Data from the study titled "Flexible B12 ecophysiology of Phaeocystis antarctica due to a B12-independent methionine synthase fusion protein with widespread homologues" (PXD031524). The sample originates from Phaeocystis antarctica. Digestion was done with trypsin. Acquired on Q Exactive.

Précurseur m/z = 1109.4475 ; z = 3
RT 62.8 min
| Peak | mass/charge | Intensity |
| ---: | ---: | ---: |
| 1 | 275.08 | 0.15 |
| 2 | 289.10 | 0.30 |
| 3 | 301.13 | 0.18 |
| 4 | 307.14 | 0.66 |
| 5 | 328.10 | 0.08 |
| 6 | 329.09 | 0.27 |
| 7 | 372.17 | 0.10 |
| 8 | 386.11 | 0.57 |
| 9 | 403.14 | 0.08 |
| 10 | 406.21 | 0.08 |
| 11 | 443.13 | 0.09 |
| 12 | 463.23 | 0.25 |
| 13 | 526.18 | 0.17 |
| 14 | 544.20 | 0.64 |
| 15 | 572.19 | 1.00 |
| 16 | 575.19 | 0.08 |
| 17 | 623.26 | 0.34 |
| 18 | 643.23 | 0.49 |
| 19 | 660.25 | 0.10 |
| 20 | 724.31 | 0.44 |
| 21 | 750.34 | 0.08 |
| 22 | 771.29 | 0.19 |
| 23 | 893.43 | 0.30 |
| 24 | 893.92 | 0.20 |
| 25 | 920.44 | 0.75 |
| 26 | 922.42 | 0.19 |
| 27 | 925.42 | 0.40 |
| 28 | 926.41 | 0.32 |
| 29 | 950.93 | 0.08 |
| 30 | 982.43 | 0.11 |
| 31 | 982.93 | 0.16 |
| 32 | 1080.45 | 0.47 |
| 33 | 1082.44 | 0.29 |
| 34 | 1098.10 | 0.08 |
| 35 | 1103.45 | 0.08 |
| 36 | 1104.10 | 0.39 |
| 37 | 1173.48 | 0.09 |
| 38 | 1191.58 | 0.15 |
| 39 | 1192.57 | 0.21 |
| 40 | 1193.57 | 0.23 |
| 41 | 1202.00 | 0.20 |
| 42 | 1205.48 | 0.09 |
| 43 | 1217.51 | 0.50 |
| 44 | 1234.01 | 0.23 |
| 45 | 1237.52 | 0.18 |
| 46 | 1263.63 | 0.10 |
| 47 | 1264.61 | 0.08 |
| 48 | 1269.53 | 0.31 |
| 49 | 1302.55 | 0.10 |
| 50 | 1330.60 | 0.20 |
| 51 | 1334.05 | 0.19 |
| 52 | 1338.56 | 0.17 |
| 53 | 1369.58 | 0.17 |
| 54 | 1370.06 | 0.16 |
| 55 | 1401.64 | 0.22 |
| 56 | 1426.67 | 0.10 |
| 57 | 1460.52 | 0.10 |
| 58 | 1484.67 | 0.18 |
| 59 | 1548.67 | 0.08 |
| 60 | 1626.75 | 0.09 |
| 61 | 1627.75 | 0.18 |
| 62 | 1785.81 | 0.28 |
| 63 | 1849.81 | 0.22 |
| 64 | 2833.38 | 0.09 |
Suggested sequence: QC(cam)GGWAEAGGC(cam)NDNPGFM(ox)ALHC(cam)PVTC(cam)GVC(cam)K
Confidence: high
Modifications: carbamidomethylation on C2, carbamidomethylation on C11, oxidation on M18, carbamidomethylation on C22, carbamidomethylation on C26 and carbamidomethylation on C29 | Molecular formula: C135H204N42O45S6 | Theoretical neutral mass: 3325.3290 Da | Precursor mass error: -2.5 ppm | Share of listed intensity explained: 69% | Measured neutral mass: 3325.321 Da
Ion assignments: {"275.08": "internal-C(cam)N", "289.10": "b2", "301.13": "internal-GGW", "307.14": "y2", "328.10": "b3-H2O", "329.09": "b3-NH3", "372.17": "internal-GGWA", "386.11": "b4-NH3", "403.14": "b4", "406.21": "y3", "463.23": "y4", "572.19": "b5-NH3", "623.26": "y5", "643.23": "b6-NH3", "660.25": "b6", "724.31": "y6", "771.29": "b7-H2O", "920.44": "y8", "925.42": "y16^2", "982.43": "y17^2", "982.93": "y17^2 M+1", "1080.45": "y9", "1103.45": "prec-H2O^3", "1202.00": "y22-CH4SO^2", "1205.48": "y21^2", "1217.51": "y10", "1234.01": "y22^2", "1237.52": "y23-CH4SO^2", "1269.53": "y23^2", "1330.60": "y11", "1334.05": "y24^2", "1369.58": "y25^2", "1401.64": "y12", "1460.52": "b14-NH3", "1484.67": "y13-CH4SO", "1548.67": "y13", "1785.81": "y16-CH4SO", "1849.81": "y16"}